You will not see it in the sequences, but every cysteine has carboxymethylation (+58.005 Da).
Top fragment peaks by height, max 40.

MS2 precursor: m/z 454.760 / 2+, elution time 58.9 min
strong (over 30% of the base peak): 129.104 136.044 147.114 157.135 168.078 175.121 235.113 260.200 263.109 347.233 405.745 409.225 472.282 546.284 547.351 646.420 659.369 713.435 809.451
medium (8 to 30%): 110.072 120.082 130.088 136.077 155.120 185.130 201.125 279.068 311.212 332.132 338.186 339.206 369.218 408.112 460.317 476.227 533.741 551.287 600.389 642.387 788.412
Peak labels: 147.114: y1 | 260.200: y2 | 347.233: y3 | 460.317: y4 | 547.351: y5 | 646.420: y6 | 809.451: y7 | 263.109: b2 | 129.104: y1-H2O | 130.088: y1-NH3 | 235.113: a2
Candidate peptides:
  VM(+31.99)VSISLK (prob. 0.90)
PTMs: dioxidation on M2
Matched intensity: 40%
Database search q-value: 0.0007

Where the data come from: This one is from Sus scrofa. Sample details: material: small intestinal submucosa; treatment: decellularized (commercial). Proteolysis was carried out with trypsin. MS instrument: Orbitrap Fusion.